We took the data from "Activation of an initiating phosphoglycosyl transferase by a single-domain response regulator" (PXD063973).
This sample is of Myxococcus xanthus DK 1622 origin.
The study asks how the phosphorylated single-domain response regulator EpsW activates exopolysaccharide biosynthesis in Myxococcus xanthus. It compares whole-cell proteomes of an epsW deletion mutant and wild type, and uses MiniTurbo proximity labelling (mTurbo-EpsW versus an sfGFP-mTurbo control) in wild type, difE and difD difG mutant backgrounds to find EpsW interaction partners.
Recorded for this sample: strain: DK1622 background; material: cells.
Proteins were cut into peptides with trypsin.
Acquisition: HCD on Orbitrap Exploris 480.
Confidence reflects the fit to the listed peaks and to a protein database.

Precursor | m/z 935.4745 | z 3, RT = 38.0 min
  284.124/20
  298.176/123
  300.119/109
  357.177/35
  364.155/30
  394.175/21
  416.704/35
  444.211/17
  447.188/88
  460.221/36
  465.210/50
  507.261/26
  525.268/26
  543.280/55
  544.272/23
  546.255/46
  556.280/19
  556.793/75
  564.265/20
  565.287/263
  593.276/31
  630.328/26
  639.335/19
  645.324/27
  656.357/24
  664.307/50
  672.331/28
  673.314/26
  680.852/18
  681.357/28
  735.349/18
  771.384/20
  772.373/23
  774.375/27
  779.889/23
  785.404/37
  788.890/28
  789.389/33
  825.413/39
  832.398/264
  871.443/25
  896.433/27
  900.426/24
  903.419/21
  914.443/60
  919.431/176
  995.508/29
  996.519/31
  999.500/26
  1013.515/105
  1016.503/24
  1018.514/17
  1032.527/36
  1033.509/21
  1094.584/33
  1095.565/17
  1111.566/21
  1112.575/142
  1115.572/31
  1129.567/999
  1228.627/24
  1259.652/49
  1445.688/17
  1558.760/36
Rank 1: IQDSVLEEVVFTDTVPLSPAAQAC[+57.0215]SK 0.99
Monoisotopic mass: 2803.3950 Da
Cleavages seen: 19 of 25
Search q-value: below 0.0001
From protein: Ribose-phosphate pyrophosphokinase (prs, Q1D294)
Position in protein: 263-288
Protein's organism: Myxococcus xanthus
Precursor neutral mass: 2803.402 Da
Residues whose order the peaks leave open: I1-D3, T12-T14, C24-K26
Peak identities:
298.176  int(TVP)
357.177  b3
394.175  y3
416.704  y8²⁺
444.211  b4
460.221  y9²⁺
465.210  y4
525.268  b5-H2O
543.280  b5
556.280  y11-H2O²⁺
565.287  y11²⁺
593.276  y5
639.335  b6-NH3
656.357  b6
664.307  y6
735.349  y7
785.404  b7
832.398  y8
896.433  y17²⁺
914.443  b8
919.431  y9
995.508  b9-H2O
996.519  b9-H2O iso1
1013.515  b9
1032.527  y10
1094.584  b10-H2O
1095.565  b10-NH3
1111.566  y11-H2O
1112.575  b10
1129.567  y11
1228.627  y12
1259.652  b11
1558.760  b14-H2O